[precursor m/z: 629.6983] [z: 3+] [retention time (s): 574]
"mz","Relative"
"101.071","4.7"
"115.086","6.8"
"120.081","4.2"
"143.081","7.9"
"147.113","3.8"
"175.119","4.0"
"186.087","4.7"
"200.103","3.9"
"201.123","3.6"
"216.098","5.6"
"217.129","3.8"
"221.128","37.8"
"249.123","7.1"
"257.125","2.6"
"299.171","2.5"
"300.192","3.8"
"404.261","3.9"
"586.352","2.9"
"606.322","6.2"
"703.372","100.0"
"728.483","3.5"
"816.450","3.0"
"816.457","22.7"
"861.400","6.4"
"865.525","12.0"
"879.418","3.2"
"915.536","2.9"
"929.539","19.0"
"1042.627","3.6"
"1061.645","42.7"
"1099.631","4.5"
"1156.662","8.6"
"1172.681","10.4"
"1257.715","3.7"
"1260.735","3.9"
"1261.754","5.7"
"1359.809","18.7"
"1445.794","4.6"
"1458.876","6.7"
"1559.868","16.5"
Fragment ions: 147.113 y1 +K | 865.525 y7 | 1061.645 y9 +PV | 1260.735 y11 +AQ | 1359.809 y12 +V | 1458.876 y13 +V | 143.081 b2 +AA | 200.103 b3 +G | 1172.681 y10-NH3 | 115.086 a2 | 257.125 AGQ internal | 299.171 VAQ internal | 300.192 TVV internal | 101.071 Imm-Q
Best hit: AAGQTVVAQPVHVQQLLK (confidence 90%)
Mods: none
Molecular formula: C84H143N25O24
Theoretical neutral mass: 1886.0738 Da
Precursor error: -0.4 ppm
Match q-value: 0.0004
Measured neutral mass: 1886.073 Da
Stretches of unproven order: Q4-T5, A8-Q9, P10-V11, H12-L17

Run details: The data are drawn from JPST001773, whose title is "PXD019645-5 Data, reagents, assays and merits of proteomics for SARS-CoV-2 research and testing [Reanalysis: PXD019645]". The protease here was trypsin. Note that the instrument was Orbitrap Fusion Lumos.